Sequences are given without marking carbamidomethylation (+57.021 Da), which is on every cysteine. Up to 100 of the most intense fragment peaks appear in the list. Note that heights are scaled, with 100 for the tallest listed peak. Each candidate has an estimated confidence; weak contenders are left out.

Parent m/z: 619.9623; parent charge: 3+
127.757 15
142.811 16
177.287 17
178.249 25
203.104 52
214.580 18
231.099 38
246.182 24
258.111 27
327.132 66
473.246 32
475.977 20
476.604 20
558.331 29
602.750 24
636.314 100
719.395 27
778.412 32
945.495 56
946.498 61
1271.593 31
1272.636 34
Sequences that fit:
  TEQEVPNDPESEKEVK (confidence 90%)
Modifications: none
Elemental formula: C77H124N20O33
Theoretical neutral mass: 1856.8640 Da
Error: +0.6 ppm
Backbone bonds with an ion: 5 of 15
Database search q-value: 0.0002
From protein: RRM domain-containing protein (hrpu-2, G4SPY0)
Protein positions: 11-26
Order not fixed by the main ion series: T1-E2, Q3-V5, P6-D8, P9-E10, S11-E14, V15-K16
Explained peaks:
y(11) 2+	636.314
int(PND)	327.132
y(8) 13C	946.498
y(8)	945.495
a(2)	203.104
b(2)	231.099
y(8) 2+	473.246
y(11)	1271.593
y(6)	719.395
int(EQ)	258.111
y(2)	246.182

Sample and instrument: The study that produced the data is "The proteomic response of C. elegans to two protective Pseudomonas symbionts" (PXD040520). Organism of origin: Caenorhabditis elegans. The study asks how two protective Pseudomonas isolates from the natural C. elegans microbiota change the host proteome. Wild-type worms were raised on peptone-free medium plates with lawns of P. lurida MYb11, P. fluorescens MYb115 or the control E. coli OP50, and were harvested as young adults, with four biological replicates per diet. Experimental condition: material: whole body; genotype: wild type; treatment: Pseudomonas lurida MYb11; time: 12 h post L4 (young adult); medium: peptone-free medium plates. The digesting enzyme was trypsin. Acquired on Orbitrap Fusion Lumos with HCD.